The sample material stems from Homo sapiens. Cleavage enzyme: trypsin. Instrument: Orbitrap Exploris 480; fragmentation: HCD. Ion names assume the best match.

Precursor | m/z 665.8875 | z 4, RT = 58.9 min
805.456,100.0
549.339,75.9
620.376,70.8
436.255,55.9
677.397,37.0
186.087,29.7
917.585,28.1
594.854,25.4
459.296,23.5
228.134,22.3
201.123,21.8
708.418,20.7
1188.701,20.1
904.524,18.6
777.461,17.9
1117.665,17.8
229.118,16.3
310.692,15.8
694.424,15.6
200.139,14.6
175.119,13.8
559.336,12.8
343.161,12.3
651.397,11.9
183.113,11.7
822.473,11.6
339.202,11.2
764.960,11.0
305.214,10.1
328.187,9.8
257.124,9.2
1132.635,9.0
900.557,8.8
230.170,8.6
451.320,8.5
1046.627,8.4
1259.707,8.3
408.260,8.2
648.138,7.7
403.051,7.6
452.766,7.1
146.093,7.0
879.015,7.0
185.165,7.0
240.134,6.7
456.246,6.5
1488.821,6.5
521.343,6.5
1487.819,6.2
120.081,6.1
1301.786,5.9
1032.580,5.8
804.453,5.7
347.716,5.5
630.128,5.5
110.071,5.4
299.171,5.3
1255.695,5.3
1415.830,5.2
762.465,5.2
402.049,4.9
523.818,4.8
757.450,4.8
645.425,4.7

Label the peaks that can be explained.
| m/z | ion |
|---|---|
| 175.12 | y1 +R |
| 917.59 | y5 |
| 459.30 | y5++ |
| 1046.63 | y6 +E |
| 523.82 | y6++ |
| 1117.67 | y7 +A |
| 559.34 | y7++ |
| 1188.70 | y8 +A |
| 594.85 | y8++ |
| 1301.79 | y9 +L |
| 651.40 | y9++ |
| 1415.83 | y10 +N |
| 708.42 | y10++ |
| 764.96 | y11++ +I |
| 822.47 | y12++ +D |
| 879.02 | y13++ +L |
| 436.26 | b1 +(+304.21)-M |
| 549.34 | b2 +I |
| 620.38 | b3 +A |
| 677.40 | b4 +G |
| 805.46 | b5 +Q |
| 904.52 | b6 +V |
| 1132.64 | b8 +LD |
| 900.56 | y5-NH3 |
| 408.26 | a1 |
| 521.34 | a2 |
| 777.46 | a5 |
| 186.09 | internal-GQ |
| 200.14 | internal-QV-CO |
| 201.12 | internal-LD-CO |
| 228.13 | internal-QV |
| 229.12 | internal-LD |
| 257.12 | internal-AGQ |
| 299.17 | internal-NLA |
| 328.19 | internal-VLD |
| 343.16 | internal-DIN |
| 456.25 | internal-QVLD |
| 305.21 | whole tag |

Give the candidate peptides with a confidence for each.
- (+304.21)-MIAGQVLDINLAAEPK(+304.21)VNR - 0.99

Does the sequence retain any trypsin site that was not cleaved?
1 missed, following K16.

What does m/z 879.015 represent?
The peak at m/z 879.015 belongs to y13++, i.e. the last 13 residues (LDINLAAEPKVNR), charge 2+.